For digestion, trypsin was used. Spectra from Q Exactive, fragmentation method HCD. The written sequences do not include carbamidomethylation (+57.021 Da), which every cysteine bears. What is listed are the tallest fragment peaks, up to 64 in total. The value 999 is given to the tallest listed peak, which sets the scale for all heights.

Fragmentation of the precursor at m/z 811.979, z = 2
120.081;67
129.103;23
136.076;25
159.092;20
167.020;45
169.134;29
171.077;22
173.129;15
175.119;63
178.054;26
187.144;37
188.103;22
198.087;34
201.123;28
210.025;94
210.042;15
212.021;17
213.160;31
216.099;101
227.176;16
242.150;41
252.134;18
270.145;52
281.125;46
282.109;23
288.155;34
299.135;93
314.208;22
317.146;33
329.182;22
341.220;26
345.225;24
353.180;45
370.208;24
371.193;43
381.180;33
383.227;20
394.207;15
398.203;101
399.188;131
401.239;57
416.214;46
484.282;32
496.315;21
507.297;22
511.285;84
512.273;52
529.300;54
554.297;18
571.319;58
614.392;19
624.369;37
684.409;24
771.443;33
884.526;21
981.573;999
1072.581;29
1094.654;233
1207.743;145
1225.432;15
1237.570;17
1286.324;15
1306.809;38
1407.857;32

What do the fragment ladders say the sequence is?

Converting the precursor at m/z 811.979 (2+) to neutral mass gives 1621.943 Da.

y series, read from the C-terminus, starting from water plus a proton (19.018):
y1 175.119: +156.101 = R
y3 345.225: +170.106 = a gap, perhaps A + V, or G + L/I
y5 571.319: +226.094 = a gap, perhaps E + P
y6 684.409: +113.090 = L/I
y7 771.443: +87.034 = S
y8 884.526: +113.083 = L/I
y9 981.573: +97.047 = P
y10 1094.654: +113.081 = L/I
y11 1207.743: +113.089 = L/I
y12 1306.809: +99.066 = V
y13 1407.857: +101.048 = T
Last y -> MH+ (whole peptide): 215.09 = a gap, perhaps N + T, or Q + S

Start at 1.007 (a proton) and follow the b series from the N-terminus:
b2 216.099: +215.092 = a gap, perhaps N + T, or Q + S
b3 317.146: +101.047 = T
b4 416.214: +99.068 = V
b5 529.300: +113.086 = L/I

These singly charged ions give only part of the sequence: [gap 215.092]TVLLPLSL[gap 226.094][gap 170.106]R. Each L may be isoleucine.

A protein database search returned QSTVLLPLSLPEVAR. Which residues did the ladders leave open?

215.092: QS, 215.091 by calculation
226.094: PE, 226.095 by calculation
170.106: VA, 170.106 by calculation
The whole peptide comes to 1621.940 Da, against 1621.943 measured.

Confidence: near certain, 99%
Peaks accounted for: 173.129 int(TV-CO), 175.119 y1, 188.103 a2, 198.087 b2-H2O, 201.123 int(TV), 213.160 int(VL), 216.099 b2, 227.176 int(LL), 270.145 int(STV-H2O), 288.155 int(STV), 299.135 b3-H2O, 314.208 int(TVL), 317.146 b3, 345.225 y3, 398.203 b4-H2O, 399.188 b4-NH3, 401.239 int(STVL), 416.214 b4, 511.285 b5-H2O, 512.273 b5-NH3, 529.300 b5, 554.297 y5-NH3, 571.319 y5, 624.369 b6-H2O, 684.409 y6, 771.443 y7, 884.526 y8, 981.573 y9, 1094.654 y10, 1207.743 y11, 1306.809 y12, 1407.857 y13